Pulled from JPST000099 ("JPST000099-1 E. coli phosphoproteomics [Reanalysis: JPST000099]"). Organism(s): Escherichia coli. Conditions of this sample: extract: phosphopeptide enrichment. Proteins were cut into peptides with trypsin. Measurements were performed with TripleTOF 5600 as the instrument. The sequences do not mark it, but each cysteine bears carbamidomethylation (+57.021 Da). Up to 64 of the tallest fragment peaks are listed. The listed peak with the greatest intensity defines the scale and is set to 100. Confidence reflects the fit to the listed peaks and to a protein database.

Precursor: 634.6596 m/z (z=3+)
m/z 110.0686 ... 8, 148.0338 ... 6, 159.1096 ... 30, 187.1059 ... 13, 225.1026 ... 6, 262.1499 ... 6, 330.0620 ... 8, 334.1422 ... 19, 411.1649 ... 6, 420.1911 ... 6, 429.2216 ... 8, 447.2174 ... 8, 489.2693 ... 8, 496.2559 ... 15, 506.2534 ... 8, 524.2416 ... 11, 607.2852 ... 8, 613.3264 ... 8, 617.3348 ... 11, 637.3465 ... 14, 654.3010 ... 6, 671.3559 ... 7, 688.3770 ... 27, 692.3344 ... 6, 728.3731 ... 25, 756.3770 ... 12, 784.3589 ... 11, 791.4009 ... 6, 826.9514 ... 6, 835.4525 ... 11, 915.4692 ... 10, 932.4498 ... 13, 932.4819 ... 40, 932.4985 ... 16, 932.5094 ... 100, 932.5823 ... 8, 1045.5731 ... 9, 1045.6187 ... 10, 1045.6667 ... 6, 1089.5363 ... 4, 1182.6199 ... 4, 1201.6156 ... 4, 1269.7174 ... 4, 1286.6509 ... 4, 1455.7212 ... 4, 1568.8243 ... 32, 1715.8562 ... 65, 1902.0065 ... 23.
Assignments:
262.1499 y2
489.2693 y4
617.3348 y5
688.3770 y6
835.4525 y7
932.4985 y8
1045.5731 y9
1182.6199 y10
1455.7212 y13
728.3731 y13++
1568.8243 y14
1715.8562 y15
187.1059 b2
334.1422 b3
671.3559 y6-NH3
915.4692 y8-NH3
429.2216 b4-H2O
420.1911 b8-H2O++
110.0686 Imm-H
Assignment: SVM[+15.9949]IDASHLPFAQNISR (99%)
Modified residues: oxidation on M3
Explained intensity: 42%
Backbone bonds with an ion: 11 of 16
Protein match: D-tagatose-1,6-bisphosphate aldolase subunit GatY (gatY, Q8X4R2)
Position in protein: 100-116
Organism: Escherichia coli